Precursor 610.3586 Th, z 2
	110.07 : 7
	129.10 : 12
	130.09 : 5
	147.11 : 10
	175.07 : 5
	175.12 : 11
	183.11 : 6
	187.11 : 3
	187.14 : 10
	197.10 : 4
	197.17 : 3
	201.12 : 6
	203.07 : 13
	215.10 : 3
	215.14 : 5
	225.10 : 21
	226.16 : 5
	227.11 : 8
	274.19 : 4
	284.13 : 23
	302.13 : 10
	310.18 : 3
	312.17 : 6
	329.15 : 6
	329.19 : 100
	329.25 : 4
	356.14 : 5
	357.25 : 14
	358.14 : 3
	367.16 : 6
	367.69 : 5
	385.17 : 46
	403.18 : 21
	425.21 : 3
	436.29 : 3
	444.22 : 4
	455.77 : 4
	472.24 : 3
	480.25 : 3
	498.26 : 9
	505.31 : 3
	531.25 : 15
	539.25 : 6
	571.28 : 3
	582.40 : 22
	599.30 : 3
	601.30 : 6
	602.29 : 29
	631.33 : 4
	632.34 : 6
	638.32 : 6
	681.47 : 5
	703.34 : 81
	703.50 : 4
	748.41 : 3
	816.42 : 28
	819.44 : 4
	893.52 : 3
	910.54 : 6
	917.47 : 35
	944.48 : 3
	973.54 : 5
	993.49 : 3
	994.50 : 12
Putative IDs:
  [Glu->pyro-Glu]-EVVDNVPKPIK: 0.35
Measured neutral mass: 1218.703 Da
Assignments:
y1-H2O	129.10
y1-NH3	130.09
y1	147.11
a2	183.11
b3	310.18
y3	357.25
b4	425.21
y8++	455.77
y9++	505.31
b5	539.25
y5	582.40
b6	638.32
y6	681.47
y8-NH3	893.52
y8	910.54

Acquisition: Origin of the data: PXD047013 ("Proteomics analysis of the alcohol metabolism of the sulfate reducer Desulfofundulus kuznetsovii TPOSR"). In terms of species, the sample is from Desulfofundulus sp. TPOSR. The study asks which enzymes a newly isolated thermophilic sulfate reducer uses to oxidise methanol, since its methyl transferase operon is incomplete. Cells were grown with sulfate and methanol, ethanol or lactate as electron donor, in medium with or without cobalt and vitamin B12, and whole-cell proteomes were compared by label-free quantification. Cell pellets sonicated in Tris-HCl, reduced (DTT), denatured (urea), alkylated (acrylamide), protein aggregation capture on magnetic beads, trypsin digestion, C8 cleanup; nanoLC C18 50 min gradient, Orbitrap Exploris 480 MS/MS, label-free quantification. Sample details: strain: TPOSR (DSM 110707); genome: GCF_011393055.1; material: cells; treatment: lactate (20 mM) as electron donor; time: mid-exponential phase. Digestion: trypsin. Tandem mass spectra were obtained on Orbitrap Exploris 480 by means of HCD fragmentation.